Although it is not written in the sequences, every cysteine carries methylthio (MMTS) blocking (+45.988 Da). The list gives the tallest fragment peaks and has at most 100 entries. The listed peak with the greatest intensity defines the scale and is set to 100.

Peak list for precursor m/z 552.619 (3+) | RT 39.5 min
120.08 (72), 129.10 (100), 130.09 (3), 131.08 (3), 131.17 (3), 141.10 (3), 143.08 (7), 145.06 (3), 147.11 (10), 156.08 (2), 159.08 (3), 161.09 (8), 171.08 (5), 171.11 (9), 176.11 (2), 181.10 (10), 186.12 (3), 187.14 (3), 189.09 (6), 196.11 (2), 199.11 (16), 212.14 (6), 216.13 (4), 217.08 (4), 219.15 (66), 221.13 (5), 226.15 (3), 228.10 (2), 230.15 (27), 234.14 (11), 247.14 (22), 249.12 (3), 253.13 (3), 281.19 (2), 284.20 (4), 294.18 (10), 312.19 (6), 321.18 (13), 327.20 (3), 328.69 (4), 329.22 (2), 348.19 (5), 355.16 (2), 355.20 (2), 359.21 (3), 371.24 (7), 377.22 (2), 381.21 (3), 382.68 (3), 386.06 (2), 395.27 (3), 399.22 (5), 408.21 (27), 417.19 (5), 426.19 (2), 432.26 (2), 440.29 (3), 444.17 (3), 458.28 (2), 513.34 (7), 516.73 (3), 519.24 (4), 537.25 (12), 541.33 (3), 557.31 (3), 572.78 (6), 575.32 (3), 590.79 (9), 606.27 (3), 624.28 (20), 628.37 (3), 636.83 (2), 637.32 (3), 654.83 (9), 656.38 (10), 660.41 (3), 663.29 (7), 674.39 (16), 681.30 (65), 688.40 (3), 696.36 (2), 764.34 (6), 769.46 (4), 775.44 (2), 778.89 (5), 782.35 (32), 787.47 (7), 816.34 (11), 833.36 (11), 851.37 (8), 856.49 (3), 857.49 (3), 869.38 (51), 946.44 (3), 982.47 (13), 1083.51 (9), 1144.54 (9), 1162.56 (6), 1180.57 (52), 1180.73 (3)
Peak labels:
mz,ion
147.11,y1 +K
234.14,y2 +S
321.18,y3 +S
161.09,y3(2+)
408.21,y4 +S
537.25,y5 +E
624.28,y6 +S
681.30,y7 +G
782.35,y8 +T
869.38,y9 +S
982.47,y10 +I
1083.51,y11 +T
1180.57,y12 +P
590.79,y12(2+)
654.83,y13(2+) +K
778.89,y15(2+) +FT
247.14,b2 +VF
348.19,b3 +T
674.39,b6 +KPT
787.47,b7 +I
129.10,y1-18
130.09,y1-17
216.13,y2-18
519.24,y5-18
606.27,y6-18
663.29,y7-18
764.34,y8-18
382.68,y8-18(2+)
851.37,y9-18
426.19,y9-18(2+)
1162.56,y12-18
696.36,y14-18(2+)
458.28,b4-18
656.38,b6-18
328.69,b6-18(2+)
769.46,b7-18
856.49,b8-18
219.15,a2
131.08,int TG-28
145.06,int GS
159.08,int TG
171.08,int ST-18
171.11,int PT-28
181.10,int PT-18
189.09,int ST
199.11,int PT
212.14,int TK-18
217.08,int SE
221.13,int FT-28
226.15,int KP
230.15,int TK
249.12,int FT
294.18,int PTI-18
312.19,int PTI
327.20,int TKP
359.21,int FTK-18
377.22,int FTK
399.22,int PTIS
440.29,int KPTI
120.08,Imm-F
Leading candidate: VFTKPTISTGSESSSK
ID confidence: 0.99
Runners-up: none found
Molecular formula: C71H118N18O27; Intensity explained: 85%; Protein: C2H2-type domain-containing protein (AXG93_2294s1380, A0A176WEI8); Order taken from the database: none

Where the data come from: The sample was sourced from Marchantia polymorpha. Proteins were subjected to digestion with trypsin. The instrument in this experiment was Orbitrap Exploris 480; ions were fragmented by HCD.